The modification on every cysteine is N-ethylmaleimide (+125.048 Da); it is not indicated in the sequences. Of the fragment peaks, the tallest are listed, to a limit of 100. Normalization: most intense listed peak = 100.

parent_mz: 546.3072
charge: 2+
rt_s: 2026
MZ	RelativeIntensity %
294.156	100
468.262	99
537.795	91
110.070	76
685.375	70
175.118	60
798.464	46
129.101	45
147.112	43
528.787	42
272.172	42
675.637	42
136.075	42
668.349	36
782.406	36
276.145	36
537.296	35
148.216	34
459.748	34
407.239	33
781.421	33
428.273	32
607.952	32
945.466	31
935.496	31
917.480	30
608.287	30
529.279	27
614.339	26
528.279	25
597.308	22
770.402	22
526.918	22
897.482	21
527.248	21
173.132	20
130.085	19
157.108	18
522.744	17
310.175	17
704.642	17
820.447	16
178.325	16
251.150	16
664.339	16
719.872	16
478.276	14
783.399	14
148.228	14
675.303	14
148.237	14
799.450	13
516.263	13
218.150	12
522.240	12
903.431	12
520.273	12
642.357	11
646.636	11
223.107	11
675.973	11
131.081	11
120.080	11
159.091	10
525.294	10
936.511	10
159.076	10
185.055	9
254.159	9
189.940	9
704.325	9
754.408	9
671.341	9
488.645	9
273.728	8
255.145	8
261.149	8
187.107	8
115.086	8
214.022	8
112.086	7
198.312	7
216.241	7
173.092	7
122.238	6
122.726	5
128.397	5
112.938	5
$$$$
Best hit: GVHLAGERPR
How sure: 99%
Close rivals: -
PTMs: none | Elemental formula: C46H78N18O13 | Monoisotopic mass: 1090.5996 Da | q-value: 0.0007 | Measured neutral mass: 1090.600 Da
Ions assigned:
294.16	b3
468.26	y8(2+)
537.80	p-17(2+)
110.07	immonium H
685.38	y6
175.12	y1
798.46	y7
129.10	a2
272.17	y2
668.35	y6-17
276.15	b3-18
537.30	p-18(2+)
459.75	y8-17(2+)
407.24	b4
781.42	y7-17
428.27	y3
614.34	y5
597.31	y5-17
157.11	y1-18
820.45	b8
251.15	int(HL)
664.34	b7
478.28	b5
254.16	y2-18
255.15	y2-17
112.09	immonium R-17

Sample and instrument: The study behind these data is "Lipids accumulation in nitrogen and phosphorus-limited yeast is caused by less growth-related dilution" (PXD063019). The study covers Yarrowia lipolytica and Rhodotorula toruloides. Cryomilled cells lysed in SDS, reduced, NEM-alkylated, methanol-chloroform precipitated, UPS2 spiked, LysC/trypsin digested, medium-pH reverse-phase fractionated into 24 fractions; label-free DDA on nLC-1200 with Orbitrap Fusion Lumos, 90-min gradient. Experimental condition: strain: IFO0880; material: cells; method: label-free data-dependent acquisition, Orbitrap Fusion Lumos. The protease used was trypsin. Fragment ions were generated by HCD.